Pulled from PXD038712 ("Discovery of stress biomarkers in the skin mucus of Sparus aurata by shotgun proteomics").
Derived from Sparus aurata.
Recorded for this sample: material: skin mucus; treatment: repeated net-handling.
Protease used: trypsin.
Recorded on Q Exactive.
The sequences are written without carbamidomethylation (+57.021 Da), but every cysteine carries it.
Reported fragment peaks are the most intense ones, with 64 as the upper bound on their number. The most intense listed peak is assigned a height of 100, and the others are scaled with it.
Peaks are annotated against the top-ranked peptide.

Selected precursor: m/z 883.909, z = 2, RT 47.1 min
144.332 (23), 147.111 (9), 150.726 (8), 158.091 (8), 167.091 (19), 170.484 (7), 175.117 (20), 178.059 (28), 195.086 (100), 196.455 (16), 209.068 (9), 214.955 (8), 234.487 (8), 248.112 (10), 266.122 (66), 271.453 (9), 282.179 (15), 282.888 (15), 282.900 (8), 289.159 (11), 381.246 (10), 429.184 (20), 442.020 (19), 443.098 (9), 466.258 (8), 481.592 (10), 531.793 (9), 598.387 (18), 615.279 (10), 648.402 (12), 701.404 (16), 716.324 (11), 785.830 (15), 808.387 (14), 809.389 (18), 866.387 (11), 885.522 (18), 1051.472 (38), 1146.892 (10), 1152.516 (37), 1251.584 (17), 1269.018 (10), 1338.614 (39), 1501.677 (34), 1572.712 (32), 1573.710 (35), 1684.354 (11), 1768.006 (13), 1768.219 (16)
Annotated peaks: 175.117 y1+ +R, 289.159 y3+ +GG, 808.387 y7+, 1051.472 y10+ +GAD, 1152.516 y11+ +T, 1251.584 y12+ +V, 1338.614 y13+ +S, 1501.677 y14+ +Y, 1572.712 y15+ +A, 195.086 b2+ +GH, 266.122 b3+ +A, 429.184 b4+ +Y, 615.279 b6+ +SV, 716.324 b7+ +T, 158.091 y1-NH3+, 248.112 b3-H2O+, 167.091 a2+, 1573.710 y15+ iso1
Peptide candidates:
1. GHAYSVTGADQVEYGGR, firm, 99%
Intensity explained: 57%; Bonds covered: 9 of 16; Taxon: Sparus aurata; Neutral mass: 1765.803 Da; Order taken from the database: G1-H2, G8-D10, Q11-Y14